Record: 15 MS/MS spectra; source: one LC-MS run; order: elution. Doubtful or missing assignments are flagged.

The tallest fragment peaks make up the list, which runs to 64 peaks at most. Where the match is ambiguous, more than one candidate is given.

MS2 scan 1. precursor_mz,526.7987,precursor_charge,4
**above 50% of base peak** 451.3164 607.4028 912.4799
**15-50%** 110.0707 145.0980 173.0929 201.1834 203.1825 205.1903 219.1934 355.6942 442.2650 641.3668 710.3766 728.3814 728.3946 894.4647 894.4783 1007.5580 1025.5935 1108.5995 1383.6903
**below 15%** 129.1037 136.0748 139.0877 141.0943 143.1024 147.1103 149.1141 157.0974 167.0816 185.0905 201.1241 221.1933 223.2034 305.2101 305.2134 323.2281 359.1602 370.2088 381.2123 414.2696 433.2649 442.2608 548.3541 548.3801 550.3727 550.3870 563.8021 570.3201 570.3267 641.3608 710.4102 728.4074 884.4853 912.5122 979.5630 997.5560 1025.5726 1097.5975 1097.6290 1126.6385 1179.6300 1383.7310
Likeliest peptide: (itraq8)-HAGASPSITAADLGVK(itraq8) as its M+1 isotope, confident, 99%
Fragment assignments:
ion	m/z
imm. H	110.07
int. TA-CO	145.10
int. GV	157.10
int. SP-H2O	167.08
int. TA	173.09
int. SP	185.09
int. SI	201.12
whole tag	305.21
b5-H2O^2	355.69
a1	414.27
b1	442.27
y1	451.32
y2	550.39
b9^2	563.80
b3	570.33
y3	607.40
b4	641.37
b5-H2O	710.38
b5	728.39
a7	884.49
b7-H2O	894.48
b7	912.48
b8-H2O	1007.56
b8	1025.57
b9-H2O	1108.60
b10-H2O	1179.63
b12	1383.73

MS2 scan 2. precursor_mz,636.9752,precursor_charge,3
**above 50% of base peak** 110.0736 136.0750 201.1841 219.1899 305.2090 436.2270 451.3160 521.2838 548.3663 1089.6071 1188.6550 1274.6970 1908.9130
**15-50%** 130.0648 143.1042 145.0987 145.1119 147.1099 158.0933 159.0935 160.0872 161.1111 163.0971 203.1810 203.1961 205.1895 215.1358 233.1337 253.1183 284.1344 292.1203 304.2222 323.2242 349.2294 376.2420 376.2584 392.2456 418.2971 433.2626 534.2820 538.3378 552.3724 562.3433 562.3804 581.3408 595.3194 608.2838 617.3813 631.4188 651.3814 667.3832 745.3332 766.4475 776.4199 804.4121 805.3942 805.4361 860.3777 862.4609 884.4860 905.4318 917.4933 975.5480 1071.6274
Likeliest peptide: (itraq8)-SEPWLMNHGDFNR as its M+2 isotope, leaning, 75% / (itraq8)-SEPWLMN(deam)HGDFNR as its M+1 isotope, doubtful, 25%
Deamidation and a 13C precursor both add about 1 Da.
Fragment assignments, assuming the first:
ion	m/z
imm. H	110.07
y1-NH3	158.09
imm. W	159.09
whole tag	305.21
b1	392.25
y3	436.23
b2	521.28
y5	608.28
y6	745.33
a4	776.42
b4	804.41
b5	917.49

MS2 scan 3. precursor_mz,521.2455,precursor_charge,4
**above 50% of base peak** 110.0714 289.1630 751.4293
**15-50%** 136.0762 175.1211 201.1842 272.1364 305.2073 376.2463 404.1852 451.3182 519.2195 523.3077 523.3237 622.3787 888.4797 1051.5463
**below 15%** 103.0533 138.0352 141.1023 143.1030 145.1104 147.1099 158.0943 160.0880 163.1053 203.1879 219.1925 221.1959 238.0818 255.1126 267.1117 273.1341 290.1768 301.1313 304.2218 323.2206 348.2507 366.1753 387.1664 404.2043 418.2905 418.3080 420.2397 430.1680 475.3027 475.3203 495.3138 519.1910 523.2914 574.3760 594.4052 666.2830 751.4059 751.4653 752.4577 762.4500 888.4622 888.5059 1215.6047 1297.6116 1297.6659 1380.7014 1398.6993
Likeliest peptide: (itraq8)-AFVEHYYTTFDN(deam)NR, confident, 99%
Fragment assignments:
ion	m/z
imm. H	110.07
imm. Y	136.08
y1-NH3	158.09
y1	175.12
y2-NH3	272.14
int. HY-CO	273.13
y2	289.16
int. HY	301.13
a1	348.25
int. VEH	366.18
b1	376.25
y3-NH3	387.17
y3	404.19
int. EHY	430.17
a2	495.31
y4	519.22
b2	523.32
b3	622.38
y5	666.28
b4	751.43
b5	888.48
b6	1051.55
b8-H2O	1297.67
b9-H2O	1398.70

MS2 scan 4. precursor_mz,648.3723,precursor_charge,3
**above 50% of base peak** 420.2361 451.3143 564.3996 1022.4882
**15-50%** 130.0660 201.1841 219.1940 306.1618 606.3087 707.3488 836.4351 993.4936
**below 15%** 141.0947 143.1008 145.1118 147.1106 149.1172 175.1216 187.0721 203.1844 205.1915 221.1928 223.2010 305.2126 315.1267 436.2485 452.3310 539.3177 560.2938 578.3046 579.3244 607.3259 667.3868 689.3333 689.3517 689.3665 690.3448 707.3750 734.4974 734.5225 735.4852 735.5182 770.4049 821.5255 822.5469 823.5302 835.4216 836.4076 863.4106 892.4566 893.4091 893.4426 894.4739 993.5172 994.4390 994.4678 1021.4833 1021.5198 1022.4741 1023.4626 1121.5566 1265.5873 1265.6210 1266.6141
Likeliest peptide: (itraq8)-DWTQGEVSGLLK(itraq8) as its M+2 isotope, leaning, 80% / (itraq8)-DWTQ(deam)GEVSGLLK(itraq8) as its M+1 isotope, doubtful, 20%
Deamidation and a 13C precursor both add about 1 Da.
Fragment assignments, assuming the first:
ion	m/z
whole tag	305.21
int. QGE	315.13
b1	420.24
y1	451.31
y2	564.40
b2	606.31
b3-H2O	689.35
b3	707.38
y4	734.50
y5	821.53
b4	835.42
b5	892.46
a6	993.49
b6	1021.48
b6 13C	1022.49

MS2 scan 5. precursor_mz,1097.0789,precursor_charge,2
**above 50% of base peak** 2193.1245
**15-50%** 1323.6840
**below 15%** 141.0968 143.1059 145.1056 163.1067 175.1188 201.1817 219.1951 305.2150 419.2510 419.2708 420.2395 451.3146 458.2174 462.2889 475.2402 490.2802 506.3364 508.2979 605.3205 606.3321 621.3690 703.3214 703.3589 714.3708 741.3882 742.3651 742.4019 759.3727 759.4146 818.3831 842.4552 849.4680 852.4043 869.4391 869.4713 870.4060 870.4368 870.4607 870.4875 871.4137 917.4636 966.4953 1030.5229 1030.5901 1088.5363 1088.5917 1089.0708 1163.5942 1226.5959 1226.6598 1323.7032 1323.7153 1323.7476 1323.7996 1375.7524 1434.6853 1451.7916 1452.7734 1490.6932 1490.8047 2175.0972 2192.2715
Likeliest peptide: (itraq8)-N(deam)ANHQPPVLVDLDWNR, tentative, 60% / (itraq8)-NAN(deam)HQPPVLVDLDWNR, doubtful, 35%
The site of the modification is ambiguous.
Fragment assignments, assuming the first:
ion	m/z
y1	175.12
whole tag	305.22
b1	420.24
y3-NH3	458.22
y3	475.24
int. PPVLV	506.34
b3	605.32
y5	703.36
b4	742.37
y6	818.38
b5	870.44
y7	917.46
y8	1030.52
b8	1163.59
y10	1226.66
y11	1323.70
b10	1375.75
y12	1451.79
b11	1490.80
precursor	2193.12

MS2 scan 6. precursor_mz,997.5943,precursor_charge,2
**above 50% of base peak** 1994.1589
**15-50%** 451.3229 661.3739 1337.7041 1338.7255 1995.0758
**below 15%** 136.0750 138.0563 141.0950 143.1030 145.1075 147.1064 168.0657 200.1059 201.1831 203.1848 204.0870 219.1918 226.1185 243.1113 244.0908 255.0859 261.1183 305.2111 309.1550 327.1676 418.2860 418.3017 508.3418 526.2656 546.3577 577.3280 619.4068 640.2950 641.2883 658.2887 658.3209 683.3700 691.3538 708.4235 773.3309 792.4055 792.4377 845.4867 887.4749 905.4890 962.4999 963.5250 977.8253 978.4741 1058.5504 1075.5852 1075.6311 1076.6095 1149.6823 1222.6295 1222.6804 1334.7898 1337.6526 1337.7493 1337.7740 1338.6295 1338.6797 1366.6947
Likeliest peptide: (itraq8)-IQN(deam)AILNTIAEGK(itraq8), leaning, 65% / (itraq8)-IQNAILNTIAEGK(itraq8) as its M+1 isotope, doubtful, 5% / none of these, doubtful, 30%
Deamidation and a 13C precursor both add about 1 Da.
Fragment assignments, assuming the first:
ion	m/z
b1	418.30
y1	451.32
y2	508.34
b2	546.36
b3	661.37
y4	708.42
b5	845.49
y8	1149.68

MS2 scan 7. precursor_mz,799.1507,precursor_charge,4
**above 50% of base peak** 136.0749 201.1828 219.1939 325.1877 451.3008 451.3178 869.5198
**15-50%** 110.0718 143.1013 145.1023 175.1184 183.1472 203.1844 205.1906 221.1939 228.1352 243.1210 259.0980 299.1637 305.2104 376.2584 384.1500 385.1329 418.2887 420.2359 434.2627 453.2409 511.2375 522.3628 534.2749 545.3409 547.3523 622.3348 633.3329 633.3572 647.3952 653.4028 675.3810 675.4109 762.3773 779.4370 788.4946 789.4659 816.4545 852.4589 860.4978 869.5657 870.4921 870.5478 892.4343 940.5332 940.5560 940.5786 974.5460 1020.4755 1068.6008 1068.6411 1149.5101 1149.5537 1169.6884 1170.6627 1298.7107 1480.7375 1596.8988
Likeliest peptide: (itraq8)-DNVEEEEPLNQLPN(deam)GDLSDDTLK(itraq8), tentative, 45% / (itraq8)-DNVEEEEPLNQLPNGDLSDDTLK(itraq8) as its M+1 isotope, doubtful, 20% / (itraq8)-DNVEEEEPLN(deam)QLPNGDLSDDTLK(itraq8), doubtful, 10% / none of these, doubtful, 25%
Deamidation and a 13C precursor both add about 1 Da.
Fragment assignments, assuming the first:
ion	m/z
whole tag	305.21
b1	420.24
y1	451.32
b2	534.27
b3	633.36
b4	762.38
b6	1020.48
b7	1149.51

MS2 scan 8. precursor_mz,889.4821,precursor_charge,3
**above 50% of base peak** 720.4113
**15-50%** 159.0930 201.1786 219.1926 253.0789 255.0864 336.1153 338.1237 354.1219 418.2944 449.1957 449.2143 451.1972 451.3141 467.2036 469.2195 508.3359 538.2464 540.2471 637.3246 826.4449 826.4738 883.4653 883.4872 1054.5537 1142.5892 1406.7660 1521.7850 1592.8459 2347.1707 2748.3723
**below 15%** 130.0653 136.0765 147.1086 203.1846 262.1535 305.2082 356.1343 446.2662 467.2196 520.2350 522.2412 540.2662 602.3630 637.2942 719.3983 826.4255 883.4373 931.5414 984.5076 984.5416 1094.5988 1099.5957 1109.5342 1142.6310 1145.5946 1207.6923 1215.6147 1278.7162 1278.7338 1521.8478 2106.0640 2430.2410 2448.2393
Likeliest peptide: (itraq8)-LLREDYLAQN(deam)AFTPYDK(itraq8), tentative, 55% / (itraq8)-LLREDYLAQNAFTPYDK(itraq8) as its M+1 isotope, doubtful, 35% / (itraq8)-LLREDYLAQ(deam)NAFTPYDK(itraq8), doubtful, 5%
Fragment assignments, assuming the first:
ion	m/z
imm. Y	136.08
whole tag	305.21
b1	418.29
y1	451.31
y4	826.47
precursor-H2O^3	883.49
b5	931.54
b6	1094.60
y7	1145.59
b7	1207.69
b8	1278.73
b9	1406.77
b10	1521.85
b11	1592.85

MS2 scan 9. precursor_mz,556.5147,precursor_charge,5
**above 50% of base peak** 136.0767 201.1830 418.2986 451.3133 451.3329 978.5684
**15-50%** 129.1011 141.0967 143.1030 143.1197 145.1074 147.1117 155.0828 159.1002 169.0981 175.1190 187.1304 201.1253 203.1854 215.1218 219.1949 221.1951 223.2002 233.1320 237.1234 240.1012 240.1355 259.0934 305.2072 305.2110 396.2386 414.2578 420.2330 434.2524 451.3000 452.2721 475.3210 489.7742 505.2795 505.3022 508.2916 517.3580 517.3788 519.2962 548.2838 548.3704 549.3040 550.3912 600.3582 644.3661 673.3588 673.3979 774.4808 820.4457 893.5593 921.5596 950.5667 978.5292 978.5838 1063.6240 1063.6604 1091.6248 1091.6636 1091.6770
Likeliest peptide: (itraq8)-RAELFGIPGVTYSFTQGVVK(itraq8) as its M+1 isotope, tentative, 50% / (itraq8)-RAELFGIPGVTYSFTQ(deam)GVVK(itraq8), doubtful, 15% / none of these, doubtful, 35%
Deamidation and a 13C precursor both add about 1 Da.
Fragment assignments, assuming the first:
ion	m/z
imm. Y	136.08
y1	451.31
b5-H2O^2	452.27
y2	550.39
b3-NH3	644.37
b4	774.48
a5	893.56
b5	921.56
b6	978.57
a7	1063.66
b7	1091.66

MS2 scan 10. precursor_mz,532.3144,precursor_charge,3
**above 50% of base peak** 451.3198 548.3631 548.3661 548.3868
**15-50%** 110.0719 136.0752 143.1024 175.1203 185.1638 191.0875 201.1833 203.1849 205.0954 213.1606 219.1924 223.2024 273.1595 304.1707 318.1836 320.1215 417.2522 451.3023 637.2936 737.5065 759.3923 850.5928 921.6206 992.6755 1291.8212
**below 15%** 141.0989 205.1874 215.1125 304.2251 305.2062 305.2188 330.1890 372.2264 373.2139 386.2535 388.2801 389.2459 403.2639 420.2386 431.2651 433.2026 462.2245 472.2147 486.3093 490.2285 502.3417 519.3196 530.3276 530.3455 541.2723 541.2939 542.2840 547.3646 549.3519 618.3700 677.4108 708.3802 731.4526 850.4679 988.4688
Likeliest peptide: IVFGLFGDVVPK(itraq8), confident, 99%
Fragment assignments:
ion	m/z
a2	185.16
b2	213.16
int. FGL	318.18
b4	417.25
y5^2	431.27
y1	451.32
a5	502.34
b5	530.33
y2	548.37
y9^2	618.37
b6	677.41

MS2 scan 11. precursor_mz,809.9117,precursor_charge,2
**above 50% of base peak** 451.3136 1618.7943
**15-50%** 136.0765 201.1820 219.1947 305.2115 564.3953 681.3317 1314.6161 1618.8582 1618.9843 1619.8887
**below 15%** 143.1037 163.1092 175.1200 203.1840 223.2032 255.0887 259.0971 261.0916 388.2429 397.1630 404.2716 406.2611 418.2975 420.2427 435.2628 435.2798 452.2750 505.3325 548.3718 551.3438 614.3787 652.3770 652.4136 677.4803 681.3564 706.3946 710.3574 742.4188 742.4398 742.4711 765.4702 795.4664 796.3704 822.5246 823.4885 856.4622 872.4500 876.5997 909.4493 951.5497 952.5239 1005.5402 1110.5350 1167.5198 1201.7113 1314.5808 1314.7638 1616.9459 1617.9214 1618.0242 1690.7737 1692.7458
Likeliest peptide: (itraq8)-FEELN(deam)MDLFR, leaning, 75% / none of these, doubtful, 25%
Fragment assignments:
ion	m/z
y1	175.12
whole tag	305.21
y3	435.28
b1	452.28
y5	681.33
b3	710.36
y6	796.37
y7	909.45
y9	1167.52
precursor	1618.79

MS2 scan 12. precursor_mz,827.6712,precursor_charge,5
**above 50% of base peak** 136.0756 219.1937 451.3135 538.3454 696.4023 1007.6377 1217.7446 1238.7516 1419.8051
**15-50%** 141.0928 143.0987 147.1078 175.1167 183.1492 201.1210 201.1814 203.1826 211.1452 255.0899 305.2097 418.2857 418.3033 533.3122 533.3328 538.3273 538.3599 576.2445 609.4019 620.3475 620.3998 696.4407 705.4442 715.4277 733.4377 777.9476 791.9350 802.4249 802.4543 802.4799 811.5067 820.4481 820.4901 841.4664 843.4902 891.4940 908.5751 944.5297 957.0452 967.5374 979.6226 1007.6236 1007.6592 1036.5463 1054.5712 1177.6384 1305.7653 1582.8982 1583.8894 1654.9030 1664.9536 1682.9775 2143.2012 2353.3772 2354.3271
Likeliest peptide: (itraq8)-K(itraq8)GGGVPNSNYVVPLETTFPLTN(deam)SLARPLAEILR as its M+1 isotope, leaning, 80% / none of these, doubtful, 20%
Fragment assignments:
ion	m/z
imm. Y	136.08
y1	175.12
whole tag	305.21
y6-H2O	696.44
b10^2	791.94
y7	811.51
b11^2	841.47
b4	908.58
y17^2	957.05
b5	1007.64
y11	1238.75
b8	1305.77
b9	1419.81
b10	1582.90
b25^2	1583.89
y15	1664.95
y19	2143.20

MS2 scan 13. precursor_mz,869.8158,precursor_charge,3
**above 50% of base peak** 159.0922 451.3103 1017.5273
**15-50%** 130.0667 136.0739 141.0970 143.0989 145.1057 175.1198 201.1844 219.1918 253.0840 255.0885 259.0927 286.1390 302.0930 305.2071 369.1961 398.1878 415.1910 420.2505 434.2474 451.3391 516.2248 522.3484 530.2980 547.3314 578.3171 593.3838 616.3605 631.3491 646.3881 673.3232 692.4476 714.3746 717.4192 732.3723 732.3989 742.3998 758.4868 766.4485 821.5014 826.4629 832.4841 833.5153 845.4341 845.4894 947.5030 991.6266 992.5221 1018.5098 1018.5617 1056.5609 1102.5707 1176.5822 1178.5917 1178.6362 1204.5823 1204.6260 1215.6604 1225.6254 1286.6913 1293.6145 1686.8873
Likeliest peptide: (itraq8)-DPSSPGSLGIAISEAVEVAAK(itraq8) as its M+1 isotope, confident, 99%
Fragment assignments:
ion	m/z
y1	451.31
y2	522.35
y3	593.38
y4	692.45
y5	821.50
b6	845.43
y7	991.63
b9	1102.57
b10	1215.66
b11	1286.69
b15	1686.89

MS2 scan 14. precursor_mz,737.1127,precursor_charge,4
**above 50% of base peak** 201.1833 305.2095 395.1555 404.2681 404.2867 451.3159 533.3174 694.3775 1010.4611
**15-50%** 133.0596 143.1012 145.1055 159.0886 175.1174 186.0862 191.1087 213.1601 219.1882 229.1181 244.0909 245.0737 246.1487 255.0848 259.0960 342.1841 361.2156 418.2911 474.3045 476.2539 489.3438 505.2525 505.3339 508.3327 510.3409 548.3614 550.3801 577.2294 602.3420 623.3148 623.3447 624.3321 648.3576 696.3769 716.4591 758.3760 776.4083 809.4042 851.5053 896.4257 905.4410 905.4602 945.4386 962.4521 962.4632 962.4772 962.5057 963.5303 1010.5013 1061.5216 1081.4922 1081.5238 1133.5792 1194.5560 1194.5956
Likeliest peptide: (itraq8)-VEN(deam)QEGVANFDEILANSDAFMVAR as its M+1 isotope, leaning, 70% / (itraq8)-VEN(deam)QEGVAN(deam)FDEILANSDAFMVAR, doubtful, 20%
Deamidation and a 13C precursor both add about 1 Da.
Fragment assignments, assuming the first:
ion	m/z
y1	175.12
b1	404.29
a2	505.33
b2	533.32
y5	623.34
b3	648.36
y6	694.38
b4	776.41
y7	809.40
y8	896.43
b5	905.46
b6-NH3	945.44
b6	962.48
y9	1010.46
b7	1061.52
y10	1081.52
y11	1194.60

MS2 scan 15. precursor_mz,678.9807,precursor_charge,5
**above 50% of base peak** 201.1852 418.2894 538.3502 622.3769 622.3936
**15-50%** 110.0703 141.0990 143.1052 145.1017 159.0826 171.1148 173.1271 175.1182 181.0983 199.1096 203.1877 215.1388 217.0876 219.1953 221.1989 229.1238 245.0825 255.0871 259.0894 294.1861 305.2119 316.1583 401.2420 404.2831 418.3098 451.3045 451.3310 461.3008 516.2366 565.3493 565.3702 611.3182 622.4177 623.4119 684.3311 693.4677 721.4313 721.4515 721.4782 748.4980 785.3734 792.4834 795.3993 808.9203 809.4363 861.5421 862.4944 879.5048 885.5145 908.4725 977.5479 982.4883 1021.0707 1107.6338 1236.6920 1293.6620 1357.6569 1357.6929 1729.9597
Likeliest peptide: (itraq8)-LFGVASIDEIPTLFVLQQHDNPLSK(itraq8) as its M+1 isotope, confident, 98%
Fragment assignments:
ion	m/z
imm. H	110.07
whole tag	305.21
b1	418.29
y2	538.35
b2	565.37
b3	622.39
b4	721.45
y4	748.50
b5	792.48
y6	977.55
y15^2	1021.07
b8	1107.63
b9	1236.69
y12	1729.96

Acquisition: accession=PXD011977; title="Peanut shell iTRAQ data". Material from Arachis hypogaea was analysed. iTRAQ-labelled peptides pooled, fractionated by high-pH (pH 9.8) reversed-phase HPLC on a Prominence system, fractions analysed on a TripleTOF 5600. Sample conditions: run type: fraction series; material: shell; extract: high-pH reversed-phase peptide fraction; itraq channels: mixed treatment conditions. Digested with trypsin. Recorded on TripleTOF 5600.